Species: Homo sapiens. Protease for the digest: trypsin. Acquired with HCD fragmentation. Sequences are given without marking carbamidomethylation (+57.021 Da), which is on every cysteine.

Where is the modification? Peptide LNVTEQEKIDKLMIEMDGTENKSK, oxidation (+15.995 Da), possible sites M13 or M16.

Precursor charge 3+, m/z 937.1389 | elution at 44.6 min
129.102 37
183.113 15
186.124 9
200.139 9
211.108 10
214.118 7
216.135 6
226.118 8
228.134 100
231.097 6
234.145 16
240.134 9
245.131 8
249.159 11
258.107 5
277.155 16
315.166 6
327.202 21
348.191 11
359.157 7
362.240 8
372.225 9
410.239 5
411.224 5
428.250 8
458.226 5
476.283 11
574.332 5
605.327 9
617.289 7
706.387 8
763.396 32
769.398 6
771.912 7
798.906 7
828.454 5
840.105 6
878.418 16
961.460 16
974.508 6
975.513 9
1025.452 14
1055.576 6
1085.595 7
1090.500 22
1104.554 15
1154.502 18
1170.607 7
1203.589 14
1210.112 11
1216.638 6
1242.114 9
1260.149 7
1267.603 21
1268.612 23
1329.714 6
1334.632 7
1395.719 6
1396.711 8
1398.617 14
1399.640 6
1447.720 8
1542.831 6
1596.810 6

M16 carries the modification: LNVTEQEKIDKLMIEM[+15.9949]DGTENKSK. What is seen for y9+ at 1025.452, y10+ at 1154.502 and y11+ at 1267.603 fits M16 and does not fit M13.

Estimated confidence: 0.99
What each peak is:
- 129.10: y1-H2O+
- 186.12: internal NV-CO
- 200.14: a2+
- 211.11: b2-NH3+
- 214.12: internal NV
- 216.14: y2-H2O+
- 228.13: b2+
- 231.10: internal TE
- 234.15: y2+
- 245.13: internal LM
- 258.11: internal EQ
- 315.17: internal NVT
- 327.20: b3+
- 359.16: internal TEQ
- 362.24: y3+
- 410.24: b4-H2O+
- 411.22: b4-NH3+
- 428.25: b4+
- 458.23: internal VTEQ
- 476.28: y4+
- 605.33: y5+
- 706.39: b12++
- 763.40: y7+
- 771.91: b13++
- 828.45: b14++
- 878.42: y8+
- 961.46: y9-CH4SO+
- 1025.45: y9+
- 1055.58: b9+
- 1090.50: y10-CH4SO+
- 1154.50: y10+
- 1170.61: b10+
- 1203.59: y11-CH4SO+
- 1210.11: y21-CH4SO++
- 1242.11: y21++
- 1267.60: y11+
- 1268.61: y11+ 13C
- 1334.63: y12-CH4SO+
- 1398.62: y12+
- 1542.83: b13+